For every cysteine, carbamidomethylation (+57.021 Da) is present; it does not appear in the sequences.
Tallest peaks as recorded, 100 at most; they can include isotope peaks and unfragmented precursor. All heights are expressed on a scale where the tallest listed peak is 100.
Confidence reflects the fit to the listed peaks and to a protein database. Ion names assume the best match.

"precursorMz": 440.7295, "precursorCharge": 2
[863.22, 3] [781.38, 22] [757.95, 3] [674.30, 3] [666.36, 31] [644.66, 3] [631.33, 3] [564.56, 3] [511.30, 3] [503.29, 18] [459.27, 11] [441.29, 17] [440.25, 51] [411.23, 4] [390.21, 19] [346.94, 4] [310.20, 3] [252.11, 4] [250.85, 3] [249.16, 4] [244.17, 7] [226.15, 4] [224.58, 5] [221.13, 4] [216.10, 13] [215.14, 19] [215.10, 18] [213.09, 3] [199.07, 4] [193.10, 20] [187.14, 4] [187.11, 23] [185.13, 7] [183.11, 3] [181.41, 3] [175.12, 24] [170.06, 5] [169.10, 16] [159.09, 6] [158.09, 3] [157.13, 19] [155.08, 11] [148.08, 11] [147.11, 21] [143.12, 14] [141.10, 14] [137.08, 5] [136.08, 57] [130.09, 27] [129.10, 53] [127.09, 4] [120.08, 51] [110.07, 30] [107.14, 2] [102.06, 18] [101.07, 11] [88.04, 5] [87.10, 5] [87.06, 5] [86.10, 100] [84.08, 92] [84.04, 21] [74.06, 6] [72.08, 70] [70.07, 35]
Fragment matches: 86.10 (immonium L/I), 72.08 (immonium V), 136.08 (immonium Y), 666.36 (y5), 175.12 (y1), 187.11 (a2), 781.38 (y6), 390.21 (y3), 503.29 (y4), 215.10 (b2), 74.06 (immonium T), 87.10 (immonium L/I iso1), 87.06 (immonium N), 88.04 (immonium D), 137.08 (immonium Y iso1), 158.09 (y1-NH3)
ID: VDYLNTR (prob. 0.98)
Modifications: none
Precursor mass error: -0.7 ppm
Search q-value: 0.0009
Observed mass: 879.444 Da
Order not fixed by the main ion series: N5-T6

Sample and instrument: This one is from Verticillium dahliae JR2. Mycelia grown 2 days in simulated xylem medium in light; GFP-trap pull-down; chloroform-methanol extraction; trypsin digestion with RapiGest; StageTip cleanup; LC-MS/MS on Q Exactive HF (HCD); MaxQuant/Perseus label-free analysis. Recorded for this sample: strain: JR2; material: mycelium; medium: simulated xylem medium; time: 2 days; extract: GFP pull-down eluate. Protease: trypsin. The mass spectrometer used for acquisition was Q Exactive HF. The software merged each recognised isotope cluster into one peak at charge 1.